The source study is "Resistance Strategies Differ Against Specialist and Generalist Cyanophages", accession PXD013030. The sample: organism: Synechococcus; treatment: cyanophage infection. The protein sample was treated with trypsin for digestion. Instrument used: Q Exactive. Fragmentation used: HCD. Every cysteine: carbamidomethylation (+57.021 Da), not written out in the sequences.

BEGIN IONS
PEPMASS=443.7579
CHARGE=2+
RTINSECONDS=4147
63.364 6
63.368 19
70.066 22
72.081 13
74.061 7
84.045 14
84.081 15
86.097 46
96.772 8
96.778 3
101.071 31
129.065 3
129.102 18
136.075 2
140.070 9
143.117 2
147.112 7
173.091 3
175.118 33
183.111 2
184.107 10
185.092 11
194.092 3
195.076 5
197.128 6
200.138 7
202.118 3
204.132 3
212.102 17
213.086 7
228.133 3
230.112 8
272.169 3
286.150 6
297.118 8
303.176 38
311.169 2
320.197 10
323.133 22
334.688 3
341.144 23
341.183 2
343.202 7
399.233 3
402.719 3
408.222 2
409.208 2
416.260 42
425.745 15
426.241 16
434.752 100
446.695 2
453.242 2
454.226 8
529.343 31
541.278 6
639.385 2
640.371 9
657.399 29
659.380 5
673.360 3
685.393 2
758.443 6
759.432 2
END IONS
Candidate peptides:
* QTQLIQR - 99%
Molecular formula: C37H67N13O12; Calculated mass: 885.5032 Da; Share of listed intensity explained: 61%; Backbone bonds with an ion: 6 of 6; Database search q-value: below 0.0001; Measured neutral mass: 885.501 Da
What each peak is: 74.06 Imm-T, 84.05 Imm-Q-NH3, 86.10 Imm-L/I, 101.07 a1, 175.12 y1, 202.12 a2, 212.10 b2-H2O, 213.09 b2-NH3, 230.11 b2, 286.15 y2-NH3, 303.18 y2, 341.14 b3-NH3, 399.23 y3-NH3, 416.26 y3, 434.75 prec-H2O²⁺, 453.24 b4-H2O, 454.23 b4-NH3, 529.34 y4, 640.37 y5-NH3, 657.40 y5, 758.44 y6